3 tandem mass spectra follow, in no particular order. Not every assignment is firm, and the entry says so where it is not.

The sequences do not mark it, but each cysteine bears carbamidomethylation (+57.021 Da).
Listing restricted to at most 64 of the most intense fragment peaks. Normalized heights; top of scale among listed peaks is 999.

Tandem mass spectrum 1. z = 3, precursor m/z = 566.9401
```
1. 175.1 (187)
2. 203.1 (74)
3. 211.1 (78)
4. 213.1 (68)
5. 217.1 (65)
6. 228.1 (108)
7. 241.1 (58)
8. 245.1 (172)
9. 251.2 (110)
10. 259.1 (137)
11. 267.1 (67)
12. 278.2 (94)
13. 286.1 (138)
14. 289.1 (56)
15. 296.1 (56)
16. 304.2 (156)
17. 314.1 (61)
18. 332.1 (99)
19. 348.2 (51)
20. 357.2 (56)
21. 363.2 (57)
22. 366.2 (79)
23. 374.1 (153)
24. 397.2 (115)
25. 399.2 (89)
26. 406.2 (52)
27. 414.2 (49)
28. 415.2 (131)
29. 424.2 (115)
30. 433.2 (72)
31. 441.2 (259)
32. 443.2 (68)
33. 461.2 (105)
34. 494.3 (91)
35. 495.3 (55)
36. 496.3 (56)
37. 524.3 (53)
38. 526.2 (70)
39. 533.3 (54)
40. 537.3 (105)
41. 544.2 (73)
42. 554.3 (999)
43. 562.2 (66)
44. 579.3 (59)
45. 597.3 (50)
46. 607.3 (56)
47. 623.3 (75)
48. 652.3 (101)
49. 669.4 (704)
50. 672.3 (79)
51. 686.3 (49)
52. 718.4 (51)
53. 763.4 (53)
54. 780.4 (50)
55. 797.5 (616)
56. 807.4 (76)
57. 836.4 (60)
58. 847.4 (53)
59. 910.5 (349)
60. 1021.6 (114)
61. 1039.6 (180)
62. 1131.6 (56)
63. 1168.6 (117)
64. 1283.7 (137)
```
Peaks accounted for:
175.1 → y1
304.2 → y2
441.2 → y3
554.3 → y4
669.4 → y5
797.5 → y6
910.5 → y7
1039.6 → y8
1168.6 → y9
1283.7 → y10
228.1 → b2
286.1 → y2-H2O
424.2 → y3-NH3
537.3 → y4-NH3
652.3 → y5-NH3
780.4 → y6-NH3
1021.6 → y8-H2O
211.1 → b2-NH3
399.2 → b4-NH3 or y6 2+
First choice: VQTSDEEIKDLHER (almost certain)
Modifications: none; Neutral mass: 1697.798 Da; Order not fixed by the main ion series: V1-Q2, T3-S4

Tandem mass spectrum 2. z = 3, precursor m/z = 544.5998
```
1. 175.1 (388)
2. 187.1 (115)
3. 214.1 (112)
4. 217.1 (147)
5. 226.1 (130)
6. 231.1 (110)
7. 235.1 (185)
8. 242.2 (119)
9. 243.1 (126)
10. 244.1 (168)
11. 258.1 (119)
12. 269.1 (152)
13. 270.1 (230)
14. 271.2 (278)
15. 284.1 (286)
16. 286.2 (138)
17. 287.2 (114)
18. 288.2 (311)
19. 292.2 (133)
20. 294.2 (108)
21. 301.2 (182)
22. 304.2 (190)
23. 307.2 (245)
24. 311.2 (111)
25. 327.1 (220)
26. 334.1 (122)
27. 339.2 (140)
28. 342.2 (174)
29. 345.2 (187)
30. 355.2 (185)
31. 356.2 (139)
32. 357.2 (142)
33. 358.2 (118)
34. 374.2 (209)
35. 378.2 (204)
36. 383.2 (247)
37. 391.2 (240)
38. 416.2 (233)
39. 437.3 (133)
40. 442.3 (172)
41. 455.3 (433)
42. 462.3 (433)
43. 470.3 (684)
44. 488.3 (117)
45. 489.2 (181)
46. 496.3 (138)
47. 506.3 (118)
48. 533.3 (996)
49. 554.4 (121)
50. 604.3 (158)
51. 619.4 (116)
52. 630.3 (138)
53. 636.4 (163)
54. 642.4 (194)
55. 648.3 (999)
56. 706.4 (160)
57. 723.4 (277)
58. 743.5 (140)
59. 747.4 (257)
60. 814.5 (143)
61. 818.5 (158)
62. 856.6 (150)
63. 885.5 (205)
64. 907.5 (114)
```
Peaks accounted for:
175.1 → y1
304.2 → y2
391.2 → y3
462.3 → y4
533.3 → y5
648.3 → y6
747.4 → y7
818.5 → y8
242.2 → b2
357.2 → b3
470.3 → b4
814.5 → b7
885.5 → b8
286.2 → y2-H2O
630.3 → y6-H2O
339.2 → b3-H2O
636.4 → b6-H2O
442.3 → a4
374.2 → y7 2+ or y3-NH3
First choice: KLDLPSCAVDAASER (almost certain)
Modifications: only the fixed ones; Neutral mass: 1630.778 Da; Order not fixed by the main ion series: K1-L2, P5-C7

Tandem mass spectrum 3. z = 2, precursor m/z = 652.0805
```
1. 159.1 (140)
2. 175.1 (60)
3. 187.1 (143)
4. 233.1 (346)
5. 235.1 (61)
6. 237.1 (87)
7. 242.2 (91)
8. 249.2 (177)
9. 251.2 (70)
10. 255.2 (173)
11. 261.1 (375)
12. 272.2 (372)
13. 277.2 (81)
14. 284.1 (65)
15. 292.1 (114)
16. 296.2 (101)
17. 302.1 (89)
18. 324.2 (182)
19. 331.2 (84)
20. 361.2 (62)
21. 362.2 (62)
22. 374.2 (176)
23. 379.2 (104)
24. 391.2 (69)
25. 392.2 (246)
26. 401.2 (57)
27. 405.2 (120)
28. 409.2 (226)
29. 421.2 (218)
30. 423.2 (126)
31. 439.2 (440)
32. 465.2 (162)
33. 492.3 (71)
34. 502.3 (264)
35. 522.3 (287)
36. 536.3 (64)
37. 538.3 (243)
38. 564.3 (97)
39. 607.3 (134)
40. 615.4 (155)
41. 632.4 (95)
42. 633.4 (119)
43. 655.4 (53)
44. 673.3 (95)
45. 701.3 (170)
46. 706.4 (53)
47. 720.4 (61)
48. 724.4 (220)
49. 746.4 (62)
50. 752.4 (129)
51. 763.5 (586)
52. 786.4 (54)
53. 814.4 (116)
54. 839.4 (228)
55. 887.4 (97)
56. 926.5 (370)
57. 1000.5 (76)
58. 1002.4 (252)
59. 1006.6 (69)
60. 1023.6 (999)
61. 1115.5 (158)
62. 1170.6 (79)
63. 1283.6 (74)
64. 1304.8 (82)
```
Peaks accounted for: -
First choice: none found
Neutral mass: 1302.146 Da

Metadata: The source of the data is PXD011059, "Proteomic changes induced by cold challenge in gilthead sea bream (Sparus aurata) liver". Sample from Sparus aurata. Digestion protease: trypsin. The measurements were made on Q-Tof Ultima. The fragment scans are low resolution (about ±0.5 m/z).